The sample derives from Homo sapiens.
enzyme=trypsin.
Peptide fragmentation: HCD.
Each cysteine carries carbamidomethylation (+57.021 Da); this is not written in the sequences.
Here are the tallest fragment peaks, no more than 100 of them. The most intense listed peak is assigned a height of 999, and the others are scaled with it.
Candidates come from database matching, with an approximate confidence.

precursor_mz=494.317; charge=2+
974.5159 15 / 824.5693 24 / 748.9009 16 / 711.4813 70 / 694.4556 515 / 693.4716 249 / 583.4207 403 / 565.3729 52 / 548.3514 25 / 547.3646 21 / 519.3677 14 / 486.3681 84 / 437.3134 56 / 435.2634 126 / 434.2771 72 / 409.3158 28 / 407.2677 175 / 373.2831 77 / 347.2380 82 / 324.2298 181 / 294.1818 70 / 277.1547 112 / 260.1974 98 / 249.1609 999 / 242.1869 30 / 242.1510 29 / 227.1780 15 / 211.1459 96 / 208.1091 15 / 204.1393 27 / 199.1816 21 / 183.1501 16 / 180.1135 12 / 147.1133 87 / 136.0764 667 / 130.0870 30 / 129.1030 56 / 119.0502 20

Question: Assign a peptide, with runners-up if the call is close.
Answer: YIQPLLLK
Conf.: 0.99

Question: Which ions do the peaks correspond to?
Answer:
129.1030  y1-H2O
130.0870  y1-NH3
136.0764  immonium Y
147.1133  y1
183.1501  PL-CO internal
199.1816  LL-CO internal
211.1459  PL internal
227.1780  LL internal
242.1510  IQ internal
242.1869  y2-H2O
249.1609  a2
260.1974  y2
277.1547  b2
324.2298  PLL internal
373.2831  y3
437.3134  PLLL internal
486.3681  y4
583.4207  y5
694.4556  y6-NH3
711.4813  y6
824.5693  y7

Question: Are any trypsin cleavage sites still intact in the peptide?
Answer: None were missed.

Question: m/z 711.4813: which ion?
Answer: The signal at m/z 711.4813 corresponds to y6, namely the last 6 residues (QPLLLK), charge 1+.